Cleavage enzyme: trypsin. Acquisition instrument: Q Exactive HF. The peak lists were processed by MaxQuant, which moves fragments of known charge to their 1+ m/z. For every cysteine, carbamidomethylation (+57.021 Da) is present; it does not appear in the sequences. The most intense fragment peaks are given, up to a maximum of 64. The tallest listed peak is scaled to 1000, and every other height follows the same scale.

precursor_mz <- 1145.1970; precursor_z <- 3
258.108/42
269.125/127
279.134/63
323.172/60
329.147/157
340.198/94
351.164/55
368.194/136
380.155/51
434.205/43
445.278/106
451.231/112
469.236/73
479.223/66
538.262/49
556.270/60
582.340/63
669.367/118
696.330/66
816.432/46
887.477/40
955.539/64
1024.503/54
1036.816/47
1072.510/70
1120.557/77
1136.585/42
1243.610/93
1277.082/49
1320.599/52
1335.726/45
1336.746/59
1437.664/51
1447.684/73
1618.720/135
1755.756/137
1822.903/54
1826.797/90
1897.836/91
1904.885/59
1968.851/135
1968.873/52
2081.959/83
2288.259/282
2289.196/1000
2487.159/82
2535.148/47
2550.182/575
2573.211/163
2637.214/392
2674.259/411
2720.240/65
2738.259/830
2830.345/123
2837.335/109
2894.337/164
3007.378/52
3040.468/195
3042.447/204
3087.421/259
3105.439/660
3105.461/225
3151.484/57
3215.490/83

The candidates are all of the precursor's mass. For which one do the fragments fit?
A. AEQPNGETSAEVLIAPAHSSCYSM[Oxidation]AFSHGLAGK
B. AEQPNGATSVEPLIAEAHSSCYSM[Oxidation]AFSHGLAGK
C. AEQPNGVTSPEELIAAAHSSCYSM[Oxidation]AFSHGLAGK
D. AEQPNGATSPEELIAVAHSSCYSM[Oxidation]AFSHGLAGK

C (AEQPNGVTSPEELIAAAHSSCYSM[Oxidation]AFSHGLAGK). For the b and y ions, the match counts are 13 for A, 13 for B, 20 for C and 14 for D.

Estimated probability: 0.99
Matched peaks: y5 445.28 | y6 582.34 | y7 669.37 | y8 816.43 | y9 887.48 | y15 1618.72 | y16 1755.76 | y17 1826.80 | y18 1897.84 | y19 1968.87 | y20 2081.96 | y24 2550.18 | y25 2637.21 | y26 2738.26 | y27 2837.34 | y28 2894.34 | y28++ 1447.68 | y30 3105.44 | b3 329.15 | b7 696.33 | y19-CH4SO 1904.89 | y25-CH4SO 2573.21 | y26-CH4SO 2674.26 | y26-H2O 2720.24 | y28-CH4SO 2830.35 | y30-H2O 3087.42 | y31-H2O 3215.49 | EQ internal 258.11 | PNG internal 269.13 | PNGV internal 368.19 | PNGVTS internal 556.27